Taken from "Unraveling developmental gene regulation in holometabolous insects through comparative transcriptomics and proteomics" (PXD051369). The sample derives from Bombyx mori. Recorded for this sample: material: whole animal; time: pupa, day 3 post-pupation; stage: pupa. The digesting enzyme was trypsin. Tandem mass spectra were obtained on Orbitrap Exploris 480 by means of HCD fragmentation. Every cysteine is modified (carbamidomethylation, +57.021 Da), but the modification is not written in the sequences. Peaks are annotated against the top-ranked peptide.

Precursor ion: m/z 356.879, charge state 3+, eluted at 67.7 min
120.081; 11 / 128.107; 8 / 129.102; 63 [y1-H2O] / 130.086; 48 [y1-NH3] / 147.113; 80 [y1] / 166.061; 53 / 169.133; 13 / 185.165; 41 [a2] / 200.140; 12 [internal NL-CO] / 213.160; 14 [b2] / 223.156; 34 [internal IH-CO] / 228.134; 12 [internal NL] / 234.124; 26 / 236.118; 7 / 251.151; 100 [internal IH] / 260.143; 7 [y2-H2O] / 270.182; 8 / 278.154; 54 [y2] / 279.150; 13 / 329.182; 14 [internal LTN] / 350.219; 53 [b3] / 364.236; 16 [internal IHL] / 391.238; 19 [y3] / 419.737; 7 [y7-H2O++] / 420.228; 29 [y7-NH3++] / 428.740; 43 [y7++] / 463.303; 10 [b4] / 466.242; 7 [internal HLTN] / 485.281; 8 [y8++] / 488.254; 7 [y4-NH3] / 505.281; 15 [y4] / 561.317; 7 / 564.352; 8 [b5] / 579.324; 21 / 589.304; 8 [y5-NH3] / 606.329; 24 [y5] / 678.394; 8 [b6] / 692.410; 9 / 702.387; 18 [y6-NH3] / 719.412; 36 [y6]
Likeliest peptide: VIHLTNLMK, probability 99%
Mods: none
Intensity explained: 82%
Cleavages seen: 8 of 8
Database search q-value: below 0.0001
Observed mass: 1067.615 Da
Stretches of unproven order: none